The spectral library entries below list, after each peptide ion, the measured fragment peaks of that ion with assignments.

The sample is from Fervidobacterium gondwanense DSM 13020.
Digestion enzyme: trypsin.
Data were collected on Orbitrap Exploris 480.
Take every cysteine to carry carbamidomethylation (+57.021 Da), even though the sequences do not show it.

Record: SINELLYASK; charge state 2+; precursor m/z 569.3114
128.107|40
129.102|44 [y1-H2O]
134.410|12
136.075|28 [Imm-Y]
147.113|40 [y1]
156.598|14
163.841|11
173.128|1000 [a2]
178.053|13
199.070|13
201.087|14
201.123|133 [b2]
216.098|48 [int. NE-CO]
216.134|21 [y2-H2O]
226.082|36 [int. NE-H2O]
226.532|18
226.563|113
227.177|14 [int. LL]
234.145|89 [y2]
244.093|125 [int. NE]
251.103|26
252.121|12
277.153|22 [int. LY]
287.172|15 [a3]
298.140|12 [b3-NH3]
305.181|108 [y3]
311.172|12
315.166|35 [b3]
326.184|13
329.181|34
338.206|12 [int. ELL-H2O]
339.172|13
340.150|20
356.218|23 [int. ELL]
357.177|118 [int. INE]
425.240|15
429.283|14
439.270|17
444.213|27
445.205|11
453.234|26
457.277|48
468.245|146 [y4]
470.259|63 [int. INEL]
539.272|13
542.367|77
552.353|36
581.329|119 [y5]
694.412|108 [y6]
704.348|20
805.444|14 [y7-H2O]
823.456|68 [y7]
919.496|18
920.474|45 [y8-NH3]
937.498|271 [y8]
Confidence in the match: near certain, 99%

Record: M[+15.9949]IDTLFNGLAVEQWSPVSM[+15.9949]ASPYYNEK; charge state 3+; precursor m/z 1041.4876
127.988|46
129.103|67 [y1-H2O]
130.065|158
147.113|87 [y1]
159.092|412 [Imm-W]
169.097|49
169.134|133
175.087|86
197.128|97 [b2-CH4SO]
212.107|53
226.553|1000
229.120|65 [int. ID]
233.132|177 [a2]
235.074|82 [int. SM[+15.9949]]
240.097|57 [int. EQ-H2O]
258.109|61 [int. EQ]
261.126|146 [b2]
284.160|79 [int. SPV]
285.964|50
312.158|67 [b3-CH4SO]
357.180|86 [int. VEQ]
376.154|74 [b3]
377.202|61
381.962|58
390.201|170 [y3]
401.233|59
431.195|69 [int. PVSM[+15.9949]]
459.191|126 [b4-H2O]
477.198|64 [b4]
553.264|167 [y4]
572.268|78 [b5-H2O]
701.321|211 [y12 2+]
813.380|530 [y6]
815.401|89
816.378|59
900.401|297 [y7]
901.416|117
909.413|72
971.455|238 [y8]
1007.526|88
1022.505|103
1069.551|67
1075.509|86 [b10-NH3]
1092.545|74 [b10]
1093.527|101
1141.516|104 [y10-CH4SO]
1145.601|78
1146.569|65
1205.518|192 [y10]
1207.495|87
1337.636|186 [y12-CH4SO]
1401.645|262 [y12]
1424.681|78 [y13-CH4SO]
1488.667|184 [y13]
1612.773|73
Confidence in the match: near certain, 99%